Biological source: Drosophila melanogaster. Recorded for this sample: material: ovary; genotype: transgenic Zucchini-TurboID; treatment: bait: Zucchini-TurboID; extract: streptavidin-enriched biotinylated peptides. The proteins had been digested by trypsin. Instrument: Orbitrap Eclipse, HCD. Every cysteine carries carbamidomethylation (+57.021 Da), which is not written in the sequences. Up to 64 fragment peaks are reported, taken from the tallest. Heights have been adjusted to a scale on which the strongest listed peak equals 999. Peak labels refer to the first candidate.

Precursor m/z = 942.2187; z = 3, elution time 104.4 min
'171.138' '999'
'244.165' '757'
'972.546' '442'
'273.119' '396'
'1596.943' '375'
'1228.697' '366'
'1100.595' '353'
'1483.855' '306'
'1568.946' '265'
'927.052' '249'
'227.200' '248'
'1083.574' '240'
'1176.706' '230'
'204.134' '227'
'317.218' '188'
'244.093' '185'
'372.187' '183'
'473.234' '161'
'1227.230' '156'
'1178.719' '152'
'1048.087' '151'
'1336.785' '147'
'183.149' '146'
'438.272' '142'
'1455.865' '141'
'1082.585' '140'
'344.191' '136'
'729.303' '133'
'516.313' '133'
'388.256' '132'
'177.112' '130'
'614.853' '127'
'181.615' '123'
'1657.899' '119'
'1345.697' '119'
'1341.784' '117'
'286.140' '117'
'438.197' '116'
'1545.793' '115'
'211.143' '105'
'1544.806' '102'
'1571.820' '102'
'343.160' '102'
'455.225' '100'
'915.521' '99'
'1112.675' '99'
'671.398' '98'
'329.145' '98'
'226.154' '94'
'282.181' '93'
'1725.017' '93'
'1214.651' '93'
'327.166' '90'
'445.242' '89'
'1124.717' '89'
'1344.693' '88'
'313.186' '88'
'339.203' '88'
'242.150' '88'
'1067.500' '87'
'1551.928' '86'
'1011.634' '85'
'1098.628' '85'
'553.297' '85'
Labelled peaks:
y2 +GK 204.134
y3 +L 317.218
y4 +A 388.256
y5 +Q 516.313
y9 915.521
y10 +G 972.546
y11 +Q 1100.595
y12 +K 1228.697
y12^2 614.853
y13 +I 1341.784
y13^2 671.398
y22^2 1176.706
y23^2 +T 1227.230
b3 +TGN 273.119
b4 +V 372.187
b5 +T 473.234
b11 1178.719
b13 +SA 1336.785
b14 +F 1483.855
b15 +I 1596.943
b17^2 +KQ 927.052
b21^2 1098.628
y11-H2O 1082.585
y11-NH3 1083.574
b5-H2O 455.225
a4 344.191
a5 445.242
a14 1455.865
a15 1568.946
int PL-CO 183.149
int PL 211.143
int QI 242.150
int AQI 313.186
Match: TGNVTPLIRLISAFIKQGSAQIQALGK
Estimated probability: 99%
Mods: none; Elemental formula: C127H218N36O36; Share of listed intensity explained: 55%; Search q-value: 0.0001; Protein: Exportin-2 (Cse1, Q9XZU1); Position in protein: 703-729; Species: Drosophila melanogaster; Observed mass: 2823.634 Da; Order taken from the database: T1-N3, P6-I11, S12-A13, S19-Q21, G26-K27
Probably mixed in: LGDQEADPIAGVISIMLHTYINEVPK, 3+, precursor 941.83. Ions: y2 244.165, b3 286.140, b7 729.303, b11 1067.500, y11 1344.693, y13 1544.806, y14 1657.899